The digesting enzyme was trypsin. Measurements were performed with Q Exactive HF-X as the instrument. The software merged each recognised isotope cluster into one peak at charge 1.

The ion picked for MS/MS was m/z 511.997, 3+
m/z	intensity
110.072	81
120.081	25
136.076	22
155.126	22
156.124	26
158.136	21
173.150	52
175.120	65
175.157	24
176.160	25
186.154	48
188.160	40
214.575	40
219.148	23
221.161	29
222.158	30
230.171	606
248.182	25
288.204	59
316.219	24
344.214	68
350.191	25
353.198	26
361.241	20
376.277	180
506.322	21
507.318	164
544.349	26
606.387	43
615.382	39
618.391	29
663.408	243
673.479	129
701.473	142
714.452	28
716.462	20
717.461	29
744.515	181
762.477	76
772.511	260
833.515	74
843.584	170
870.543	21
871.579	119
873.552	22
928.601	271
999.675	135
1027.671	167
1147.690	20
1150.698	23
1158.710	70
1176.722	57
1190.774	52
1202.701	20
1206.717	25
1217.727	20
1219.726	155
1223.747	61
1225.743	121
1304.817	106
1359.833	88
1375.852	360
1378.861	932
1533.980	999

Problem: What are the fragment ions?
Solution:
  376.277 y1 +K[TMT6plex]
  507.318 y2 +M
  606.387 y3 +V
  663.408 y4 +G
  762.477 y5 +V
  833.515 y6 +A
  1190.774 y7 +K[TMT6plex]
  344.214 b1 +[TMT6plex]-N
  701.473 b2 +K[TMT6plex]
  772.511 b3 +A
  871.579 b4 +V
  928.601 b5 +G
  1027.671 b6 +V
  1158.710 b7 +M
  316.219 a1
  673.479 a2
  744.515 a3
  843.584 a4
  999.675 a6
  506.322 parent-NH3+++
  1533.980 parent
  230.171 tag ion

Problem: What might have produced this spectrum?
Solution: [TMT6plex]-NK[TMT6plex]AVGVMK[TMT6plex]
Confidence: very high, 99%
Other candidates: nothing close

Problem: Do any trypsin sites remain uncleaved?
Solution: 1: after K2.

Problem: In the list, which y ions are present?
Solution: y1, y2, y3, y4, y5, y6 and y7.